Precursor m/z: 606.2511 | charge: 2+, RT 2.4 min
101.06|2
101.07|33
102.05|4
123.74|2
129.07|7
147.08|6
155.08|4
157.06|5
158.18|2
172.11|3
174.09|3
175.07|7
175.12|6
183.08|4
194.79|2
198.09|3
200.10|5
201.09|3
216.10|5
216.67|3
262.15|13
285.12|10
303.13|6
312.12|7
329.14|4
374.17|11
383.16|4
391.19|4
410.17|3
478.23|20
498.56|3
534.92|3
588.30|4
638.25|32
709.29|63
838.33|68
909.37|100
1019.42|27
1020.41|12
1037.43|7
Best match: SSQAEAC[+57.0215]SESR, 99%
Modified residues: carbamidomethylation on C7
Molecular formula: C44H74N16O22S
Mass error: -0.6 ppm
Matched intensity: 90%
Bond coverage: 9 of 10
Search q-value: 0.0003
Neutral mass: 1210.488 Da
Peak assignments: 909.37: y8+, 838.33: y7+, 709.29: y6+, 101.07: imm. Q, 638.25: y5+, 1019.42: y9-H2O+, 478.23: y4+, 262.15: y2+, 1020.41: y9-NH3+, 374.17: b4+, 285.12: b3-H2O+, 1037.43: y9+, 175.07: b2+, 147.08: a2+, 175.12: y1+, 303.13: b3+, 216.10: internal SQ, 157.06: b2-H2O+, 200.10: internal QA, 329.14: internal QAE, 391.19: y3+, 183.08: internal AE-H2O, 102.05: imm. E, 172.11: internal QA-CO, 201.09: internal AE, 198.09: internal SQ-H2O

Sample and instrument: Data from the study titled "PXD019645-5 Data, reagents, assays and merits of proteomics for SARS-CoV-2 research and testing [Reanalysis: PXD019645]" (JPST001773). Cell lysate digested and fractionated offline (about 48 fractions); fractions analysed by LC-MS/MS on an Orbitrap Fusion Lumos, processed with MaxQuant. Proteolytic enzyme: trypsin. The spectra were recorded on Orbitrap Fusion Lumos.